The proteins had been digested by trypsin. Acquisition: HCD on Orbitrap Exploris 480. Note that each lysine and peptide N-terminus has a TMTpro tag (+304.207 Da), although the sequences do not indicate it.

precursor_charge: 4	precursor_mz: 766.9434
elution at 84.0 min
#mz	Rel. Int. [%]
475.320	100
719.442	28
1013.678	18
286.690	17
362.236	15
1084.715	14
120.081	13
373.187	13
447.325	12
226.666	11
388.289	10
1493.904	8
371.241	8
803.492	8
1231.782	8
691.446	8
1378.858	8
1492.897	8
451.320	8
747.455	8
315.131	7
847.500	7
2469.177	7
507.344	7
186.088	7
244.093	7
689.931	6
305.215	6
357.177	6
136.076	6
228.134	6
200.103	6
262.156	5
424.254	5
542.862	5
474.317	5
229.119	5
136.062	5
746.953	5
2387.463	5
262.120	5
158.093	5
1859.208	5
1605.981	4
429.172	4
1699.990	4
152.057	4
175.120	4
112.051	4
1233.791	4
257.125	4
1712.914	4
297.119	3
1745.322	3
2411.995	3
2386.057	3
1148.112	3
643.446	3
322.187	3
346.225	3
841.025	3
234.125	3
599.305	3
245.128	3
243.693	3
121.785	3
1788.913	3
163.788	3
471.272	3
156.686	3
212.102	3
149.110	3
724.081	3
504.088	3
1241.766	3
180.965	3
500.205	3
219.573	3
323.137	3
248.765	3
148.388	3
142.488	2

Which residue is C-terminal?
R, arginine.

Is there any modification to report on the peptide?
No modifications to list.

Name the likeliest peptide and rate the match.
GLPFQANAQDIINFFAPLKPVR
ID confidence: secure

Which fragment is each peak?
F immonium = 120.08; y1-NH3+ = 158.09; y1+ = 175.12; internal AN = 186.09; internal QA = 200.10; internal IN = 228.13; internal DI = 229.12; internal NF-CO = 234.13; internal QD = 244.09; internal PF = 245.13; internal ANA = 257.13; internal NF = 262.12; intact tag = 305.22; internal AQD = 315.13; internal QDI = 357.18; b1+ = 362.24; y3+ = 371.24; internal PFQ = 373.19; internal NAQD = 429.17; a2+ = 447.33; b2+ = 475.32; y6++ = 507.34; y7++ = 542.86; internal PLK = 643.45; y9++ = 689.93; a4+ = 691.45; b4+ = 719.44; y10++ = 746.95; y10++ iso1 = 747.46; y11++ = 803.49; b5+ = 847.50; y6+ = 1013.68; y7+ = 1084.72; y8+ = 1231.78; y9+ = 1378.86; y10+ = 1492.90; y10+ iso1 = 1493.90; y11+ = 1605.98

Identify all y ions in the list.
y1, y3, y6, y7, y8, y9, y10 and y11.

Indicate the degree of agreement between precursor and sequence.
m/z (calc) = 766.9452; error = -2.4 ppm.

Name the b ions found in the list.
b1, b2, b4 and b5.

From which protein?
G-rich sequence factor 1 (GRSF1, Q12849), residues 407 to 428.